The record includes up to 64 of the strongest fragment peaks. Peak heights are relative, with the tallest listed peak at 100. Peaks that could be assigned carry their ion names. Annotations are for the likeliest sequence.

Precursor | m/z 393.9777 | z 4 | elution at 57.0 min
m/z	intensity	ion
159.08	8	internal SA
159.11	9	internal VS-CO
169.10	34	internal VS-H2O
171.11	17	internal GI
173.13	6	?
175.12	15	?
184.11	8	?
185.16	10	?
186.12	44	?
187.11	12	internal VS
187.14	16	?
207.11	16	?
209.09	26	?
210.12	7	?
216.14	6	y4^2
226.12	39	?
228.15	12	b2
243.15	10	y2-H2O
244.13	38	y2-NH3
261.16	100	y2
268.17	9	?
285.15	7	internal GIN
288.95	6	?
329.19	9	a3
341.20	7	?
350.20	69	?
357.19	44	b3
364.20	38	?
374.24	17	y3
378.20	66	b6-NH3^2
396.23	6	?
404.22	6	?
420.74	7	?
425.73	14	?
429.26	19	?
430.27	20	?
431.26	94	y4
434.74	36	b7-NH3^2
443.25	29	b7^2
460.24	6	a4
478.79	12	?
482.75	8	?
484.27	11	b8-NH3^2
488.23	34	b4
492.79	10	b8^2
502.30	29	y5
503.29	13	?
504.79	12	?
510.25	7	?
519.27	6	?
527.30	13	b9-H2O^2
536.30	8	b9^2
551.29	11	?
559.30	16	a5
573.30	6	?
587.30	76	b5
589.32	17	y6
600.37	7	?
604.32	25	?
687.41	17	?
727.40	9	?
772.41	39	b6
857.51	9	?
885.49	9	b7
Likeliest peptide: RAEMVK[+57.0215]LVSAGINK - probable
Calculated monoisotopic mass: 1571.8817 Da
Error: -0.0 ppm
Explained intensity: 61%
Bonds covered: 11 of 13
Precursor neutral mass: 1571.882 Da

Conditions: Origin (species): Bombyx mori. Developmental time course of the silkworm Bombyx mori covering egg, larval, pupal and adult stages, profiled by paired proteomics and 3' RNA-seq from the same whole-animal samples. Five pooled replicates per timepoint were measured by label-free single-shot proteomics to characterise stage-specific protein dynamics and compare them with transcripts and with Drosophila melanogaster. Proteins were proteolysed with trypsin. MS instrument: Orbitrap Exploris 480 | fragmentation: HCD.